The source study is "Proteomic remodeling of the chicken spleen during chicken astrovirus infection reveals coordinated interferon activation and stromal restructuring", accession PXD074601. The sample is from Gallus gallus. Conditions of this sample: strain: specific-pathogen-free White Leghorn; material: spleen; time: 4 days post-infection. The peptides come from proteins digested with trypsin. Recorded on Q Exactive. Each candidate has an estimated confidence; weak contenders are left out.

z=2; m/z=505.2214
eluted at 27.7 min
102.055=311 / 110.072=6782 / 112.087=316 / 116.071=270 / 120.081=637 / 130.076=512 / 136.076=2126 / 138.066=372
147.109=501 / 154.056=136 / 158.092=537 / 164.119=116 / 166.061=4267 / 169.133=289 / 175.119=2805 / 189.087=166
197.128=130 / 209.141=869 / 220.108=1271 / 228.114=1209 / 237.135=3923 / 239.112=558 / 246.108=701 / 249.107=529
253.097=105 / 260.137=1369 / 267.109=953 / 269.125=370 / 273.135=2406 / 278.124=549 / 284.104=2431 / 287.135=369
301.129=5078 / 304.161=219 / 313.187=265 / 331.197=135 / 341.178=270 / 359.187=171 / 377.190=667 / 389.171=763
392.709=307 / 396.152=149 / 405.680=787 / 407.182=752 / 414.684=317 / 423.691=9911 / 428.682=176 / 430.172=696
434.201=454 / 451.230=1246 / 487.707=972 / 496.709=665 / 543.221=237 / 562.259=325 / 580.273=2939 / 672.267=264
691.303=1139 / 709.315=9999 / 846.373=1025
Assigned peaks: 709.315 y5; 423.691 y6++; 110.072 H immonium; 301.129 b2; 580.273 y4; 175.119 y1; 273.135 a2; 136.076 Y immonium; 451.230 y3; 691.303 y5-H2O; 846.373 y6; 267.109 internal HE; 430.172 b3; 496.709 parent-NH3++; 120.081 F immonium; 239.112 internal HE-CO; 158.092 y1-NH3; 434.201 y3-NH3; 287.135 y2-NH3; 562.259 y4-H2O; 414.684 y6-H2O++; 112.087 R-NH3 immonium; 102.055 E immonium; 543.221 internal HEEF; 304.161 y2; 396.152 internal HEE
Call: YHEEFER
Match confidence: near certain
Alternatives: nothing close
PTMs: none
Precursor error: -1.8 ppm
Cleavages seen: 6 of 6
Measured neutral mass: 1008.428 Da
Order not shown by the fragments: none